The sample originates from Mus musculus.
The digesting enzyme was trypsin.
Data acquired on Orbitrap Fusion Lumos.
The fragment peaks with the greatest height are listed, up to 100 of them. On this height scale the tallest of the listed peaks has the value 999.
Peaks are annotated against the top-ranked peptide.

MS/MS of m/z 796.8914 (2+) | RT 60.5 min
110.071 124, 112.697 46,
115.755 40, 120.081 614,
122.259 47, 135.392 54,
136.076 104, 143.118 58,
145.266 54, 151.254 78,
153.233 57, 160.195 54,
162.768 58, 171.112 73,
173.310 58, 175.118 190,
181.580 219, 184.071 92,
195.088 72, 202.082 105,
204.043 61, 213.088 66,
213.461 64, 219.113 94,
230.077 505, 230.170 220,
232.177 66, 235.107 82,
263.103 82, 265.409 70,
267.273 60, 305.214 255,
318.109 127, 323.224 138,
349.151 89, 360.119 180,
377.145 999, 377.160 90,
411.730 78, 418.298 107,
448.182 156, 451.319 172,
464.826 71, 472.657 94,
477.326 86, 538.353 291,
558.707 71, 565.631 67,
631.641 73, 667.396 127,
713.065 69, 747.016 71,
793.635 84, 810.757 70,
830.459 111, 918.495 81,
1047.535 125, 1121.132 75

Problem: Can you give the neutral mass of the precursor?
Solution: 1591.768 Da, from (m/z − 1.00728) × 2.

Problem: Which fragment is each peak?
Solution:
451.319	y1 +K[TMTpro]
538.353	y2 +S
667.396	y3 +E
830.459	y4 +Y
230.077	b2 +ND
377.145	b3 +F
448.182	b4 +A
360.119	b3-NH3
202.082	a2
349.151	a3
143.118	internal AV-CO
171.112	internal AV
219.113	internal FA
235.107	internal DF-CO
263.103	internal DF
120.081	immonium F
136.076	immonium Y
305.214	cleaved tag

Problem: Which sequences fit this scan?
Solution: NDFAVESYESK[TMTpro] (near certain, 99%)